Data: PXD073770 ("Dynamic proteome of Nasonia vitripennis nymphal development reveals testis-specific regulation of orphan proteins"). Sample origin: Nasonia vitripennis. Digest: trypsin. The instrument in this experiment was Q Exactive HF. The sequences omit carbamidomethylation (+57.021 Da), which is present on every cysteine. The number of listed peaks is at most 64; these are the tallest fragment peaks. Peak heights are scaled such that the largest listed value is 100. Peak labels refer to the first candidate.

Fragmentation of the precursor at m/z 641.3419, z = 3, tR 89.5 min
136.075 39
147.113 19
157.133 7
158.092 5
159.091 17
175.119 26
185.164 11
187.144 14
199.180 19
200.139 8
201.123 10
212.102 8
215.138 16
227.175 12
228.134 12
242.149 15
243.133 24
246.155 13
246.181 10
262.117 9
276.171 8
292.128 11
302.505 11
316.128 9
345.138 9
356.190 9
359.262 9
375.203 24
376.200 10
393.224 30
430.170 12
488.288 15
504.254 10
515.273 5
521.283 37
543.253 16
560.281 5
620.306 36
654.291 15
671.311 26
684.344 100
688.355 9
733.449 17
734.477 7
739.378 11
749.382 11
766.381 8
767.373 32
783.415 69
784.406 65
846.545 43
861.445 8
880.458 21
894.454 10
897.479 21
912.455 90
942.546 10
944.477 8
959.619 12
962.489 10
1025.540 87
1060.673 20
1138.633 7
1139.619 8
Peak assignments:
175.119 y1 +R
246.155 y2 +A
393.224 y3 +F
521.283 y4 +Q
684.344 y5 +Y
783.415 y6 +V
912.455 y7 +E
1025.540 y8 +L
1138.633 y9 +I
316.128 b2 +WE
430.170 b3 +N
543.253 b4 +L
671.311 b5 +Q
784.406 b6 +L
897.479 b7 +I
1139.619 b9 +LE
158.092 y1-17
376.200 y3-17
504.254 y4-17
894.454 y7-18
654.291 b5-17
766.381 b6-18
767.373 b6-17
880.458 b7-17
199.180 internal LI-28
200.139 internal NL-28
215.138 internal LE-28
227.175 internal LI
228.134 internal NL
242.149 internal LQ
243.133 internal LE
292.128 internal YQ
356.190 internal NLQ
136.075 imm Y
159.091 imm W
Candidate: WENLQLILEVYQFAR (confidence 99%)
Modifications: none
Explained intensity: 71%
Bonds covered: 13 of 14
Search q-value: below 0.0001
Measured neutral mass: 1921.004 Da
Order not shown by the fragments: W1-E2